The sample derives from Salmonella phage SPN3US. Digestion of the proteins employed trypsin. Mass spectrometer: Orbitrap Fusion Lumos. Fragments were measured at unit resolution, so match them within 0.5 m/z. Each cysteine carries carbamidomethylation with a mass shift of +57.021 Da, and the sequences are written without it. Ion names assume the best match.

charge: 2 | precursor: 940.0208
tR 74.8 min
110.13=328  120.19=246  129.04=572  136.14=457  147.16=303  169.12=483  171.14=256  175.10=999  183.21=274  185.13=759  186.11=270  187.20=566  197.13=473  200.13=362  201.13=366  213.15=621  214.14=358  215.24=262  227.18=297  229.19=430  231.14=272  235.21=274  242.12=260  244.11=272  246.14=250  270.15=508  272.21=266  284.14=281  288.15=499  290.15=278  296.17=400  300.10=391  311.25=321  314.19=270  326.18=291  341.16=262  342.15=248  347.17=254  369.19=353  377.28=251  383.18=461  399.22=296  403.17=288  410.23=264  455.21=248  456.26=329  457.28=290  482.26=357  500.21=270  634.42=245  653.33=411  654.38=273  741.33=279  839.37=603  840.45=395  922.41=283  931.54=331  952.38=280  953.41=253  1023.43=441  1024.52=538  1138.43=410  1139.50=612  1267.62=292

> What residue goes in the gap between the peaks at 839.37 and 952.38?
Spacing 113.01 -> leucine or isoleucine (L/I), residue mass 113.08.

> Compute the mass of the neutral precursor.
With 1.00728 as the proton mass, (m/z − 1.00728) × 2 = 1878.027 Da.

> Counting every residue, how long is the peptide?
Residues: 17.

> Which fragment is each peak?
H immonium: 110.13
y1: 175.10
a2: 185.13
b2: 213.15
a3: 242.12
b3: 270.15
y2: 290.15
b4: 399.22
y3: 403.17
b5-H2O: 482.26
b5: 500.21
y5: 653.33
b7: 741.33
y7: 839.37
y7 iso1: 840.45
y8: 952.38
y9: 1023.43
y10: 1138.43

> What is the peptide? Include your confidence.
VLGETIKDALGEHILDR - very high, 99%

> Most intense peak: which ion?
The identity of the m/z 175.10 peak is y1: the last residue (R), charge 1+.

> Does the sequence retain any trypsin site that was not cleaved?
Missed cleavage count: 1; located after K7.

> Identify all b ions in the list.
b2, b3, b4, b5 and b7.

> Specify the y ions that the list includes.
y1, y2, y3, y5, y7, y8, y9 and y10.